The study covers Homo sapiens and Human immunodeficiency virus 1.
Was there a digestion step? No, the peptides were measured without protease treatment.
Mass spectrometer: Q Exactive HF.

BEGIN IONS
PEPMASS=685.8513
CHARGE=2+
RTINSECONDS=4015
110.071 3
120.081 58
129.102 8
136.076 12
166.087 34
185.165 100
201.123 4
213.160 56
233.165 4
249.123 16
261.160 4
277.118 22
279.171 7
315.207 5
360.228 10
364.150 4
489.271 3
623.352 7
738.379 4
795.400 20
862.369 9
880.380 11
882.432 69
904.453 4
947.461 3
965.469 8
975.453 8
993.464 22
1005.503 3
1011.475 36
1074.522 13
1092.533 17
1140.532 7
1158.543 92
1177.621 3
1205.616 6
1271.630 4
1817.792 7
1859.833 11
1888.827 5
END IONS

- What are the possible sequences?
  1) VIFESGDRTSIF	firm

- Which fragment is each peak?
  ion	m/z
a2	185.165
y10	1158.543
y8	882.432
imm(F)	120.081
b2	213.160
y9	1011.475
y1	166.087
y9-H2O	993.464
int(FE)	277.118
y7	795.400
b10	1092.533
int(FE-CO)	249.123
b10-H2O	1074.522
b3	360.228
y5	623.352
y2	279.171
y10-H2O	1140.532
b11	1205.616
int(SI)	201.123
int(FES)	364.150
y6	738.379
y2-H2O	261.160
y11	1271.630
b8	904.453
a11	1177.621
b9	1005.503
b4	489.271

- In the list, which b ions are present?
  b2, b3, b4, b8, b9, b10 and b11.

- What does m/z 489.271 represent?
  The identity of the m/z 489.271 peak is b4: the first 4 residues (VIFE), charge 1+.